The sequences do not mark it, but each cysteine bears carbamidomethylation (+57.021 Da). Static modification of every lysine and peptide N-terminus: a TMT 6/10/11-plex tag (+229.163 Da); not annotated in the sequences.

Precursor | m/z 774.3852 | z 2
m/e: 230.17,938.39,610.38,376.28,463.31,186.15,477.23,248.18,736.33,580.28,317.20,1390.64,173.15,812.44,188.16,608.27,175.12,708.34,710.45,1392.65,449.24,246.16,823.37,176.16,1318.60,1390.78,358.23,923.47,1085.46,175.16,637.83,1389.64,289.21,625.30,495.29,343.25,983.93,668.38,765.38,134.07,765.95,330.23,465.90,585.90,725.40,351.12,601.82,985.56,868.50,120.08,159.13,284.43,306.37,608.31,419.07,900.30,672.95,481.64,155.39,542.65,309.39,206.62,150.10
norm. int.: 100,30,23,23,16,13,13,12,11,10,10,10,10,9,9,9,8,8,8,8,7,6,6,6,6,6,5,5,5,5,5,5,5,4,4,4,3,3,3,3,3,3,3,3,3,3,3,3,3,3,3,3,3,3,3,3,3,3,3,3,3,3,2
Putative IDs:
#1 SCMQSDFSK (0.99)
PTMs: only the fixed ones; Precursor error: +2.1 ppm; Explained intensity: 60%; Bonds covered: 8 of 8; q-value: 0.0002; Protein: NAD-dependent protein deacetylase sirtuin-2 (Sirt2, Q8VDQ8); Protein positions: 245-253; Neutral mass: 1546.756 Da; Peptide ends: one end was not made by the enzyme; Order not fixed by the main ion series: none
Labelled peaks:
y1	376.28
y2	463.31
y3	610.38
y4	725.40
y5	812.44
b1	317.20
b2	477.23
b3	608.27
b4	736.33
b5	823.37
b6	938.39
b7	1085.46
y6-NH3	923.47
a1	289.21
a2	449.24
a3	580.28
a4	708.34
precursor-H2O++	765.38
imm F	120.08
cleaved tag	230.17

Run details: The sample is from Mus musculus. The sample: material: spinal cord, Triton X-100 insoluble fraction; extract: 0.5% Triton X-100 insoluble fraction. The peptides come from proteins digested with trypsin. The data come from Orbitrap Fusion Lumos.